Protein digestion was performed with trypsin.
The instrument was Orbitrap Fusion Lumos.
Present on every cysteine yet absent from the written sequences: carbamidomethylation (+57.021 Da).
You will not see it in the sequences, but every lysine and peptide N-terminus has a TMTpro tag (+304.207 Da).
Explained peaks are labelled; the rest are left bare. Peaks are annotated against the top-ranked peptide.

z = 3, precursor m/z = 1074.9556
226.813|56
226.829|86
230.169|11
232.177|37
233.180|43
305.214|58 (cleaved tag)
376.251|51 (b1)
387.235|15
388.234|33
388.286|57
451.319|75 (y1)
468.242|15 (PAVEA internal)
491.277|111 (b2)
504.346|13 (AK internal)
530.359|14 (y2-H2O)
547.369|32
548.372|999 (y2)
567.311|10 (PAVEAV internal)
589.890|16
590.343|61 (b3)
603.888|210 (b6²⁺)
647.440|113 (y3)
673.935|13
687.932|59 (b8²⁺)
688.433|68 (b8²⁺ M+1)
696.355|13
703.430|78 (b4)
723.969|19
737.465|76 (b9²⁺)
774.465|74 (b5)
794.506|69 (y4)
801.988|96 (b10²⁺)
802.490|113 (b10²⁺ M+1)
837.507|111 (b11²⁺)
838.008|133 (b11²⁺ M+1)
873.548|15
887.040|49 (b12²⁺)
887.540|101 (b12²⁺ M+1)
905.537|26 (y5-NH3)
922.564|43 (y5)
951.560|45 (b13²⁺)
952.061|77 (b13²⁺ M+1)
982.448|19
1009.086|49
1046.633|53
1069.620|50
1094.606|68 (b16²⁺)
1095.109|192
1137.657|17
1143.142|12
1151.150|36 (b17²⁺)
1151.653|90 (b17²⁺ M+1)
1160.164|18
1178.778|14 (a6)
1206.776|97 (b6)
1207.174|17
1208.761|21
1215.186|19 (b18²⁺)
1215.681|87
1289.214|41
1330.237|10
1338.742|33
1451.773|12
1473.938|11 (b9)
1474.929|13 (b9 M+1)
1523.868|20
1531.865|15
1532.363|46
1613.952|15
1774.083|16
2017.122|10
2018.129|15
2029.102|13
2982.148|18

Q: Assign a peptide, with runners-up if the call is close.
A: ADVLAKPAVEAVENGDIQFVPK
Assignment confidence: confident, 99%

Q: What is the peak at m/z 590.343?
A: The signal at m/z 590.343 corresponds to b3, namely the first 3 residues (ADV), charge 1+.